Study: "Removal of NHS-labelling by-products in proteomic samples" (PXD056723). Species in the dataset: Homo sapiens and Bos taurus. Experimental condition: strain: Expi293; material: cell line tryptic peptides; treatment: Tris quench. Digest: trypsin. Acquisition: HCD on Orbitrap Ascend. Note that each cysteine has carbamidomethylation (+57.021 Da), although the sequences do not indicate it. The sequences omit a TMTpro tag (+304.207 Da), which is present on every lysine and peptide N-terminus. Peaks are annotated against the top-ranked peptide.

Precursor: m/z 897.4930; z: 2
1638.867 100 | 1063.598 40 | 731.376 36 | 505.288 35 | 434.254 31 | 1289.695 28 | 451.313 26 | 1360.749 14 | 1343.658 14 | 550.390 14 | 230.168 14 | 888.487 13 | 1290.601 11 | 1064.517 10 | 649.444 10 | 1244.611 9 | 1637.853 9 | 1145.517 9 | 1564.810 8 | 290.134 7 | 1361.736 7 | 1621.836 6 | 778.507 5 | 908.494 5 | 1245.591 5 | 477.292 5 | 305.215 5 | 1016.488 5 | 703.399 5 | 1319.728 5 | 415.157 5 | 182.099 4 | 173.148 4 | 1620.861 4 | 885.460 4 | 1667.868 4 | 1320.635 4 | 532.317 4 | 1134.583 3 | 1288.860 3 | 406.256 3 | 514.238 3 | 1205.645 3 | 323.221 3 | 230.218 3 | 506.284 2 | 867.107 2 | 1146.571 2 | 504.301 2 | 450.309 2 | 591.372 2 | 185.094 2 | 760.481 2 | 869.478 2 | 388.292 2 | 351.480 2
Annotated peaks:
ion	m/z
y1	451.313
y2	550.390
y3	649.444
y4	778.507
y7	1063.598
y7++	532.317
y9	1289.695
y10	1360.749
b1	434.254
b2	505.288
b4	731.376
b6	885.460
b7	1016.488
b8	1145.517
b9	1244.611
b10	1343.658
y4-H2O	760.481
a1	406.256
a2	477.292
precursor-H2O++	888.487
int(EPGM)	415.157
Call: EAPEPGMEVVK (99%)
Modifications: only the fixed ones | Formula: C67[13C]14H134N14[15N]4O24S | Precursor mass error: -9.8 ppm | Intensity explained: 55% | Bond coverage: 8 of 10 | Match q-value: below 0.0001 | From protein: Phosphoribosylformylglycinamidine synthase (PFAS, O15067) | Taxon: Homo sapiens | Measured neutral mass: 1792.971 Da | Order not fixed by the main ion series: P3-E4, P5-G6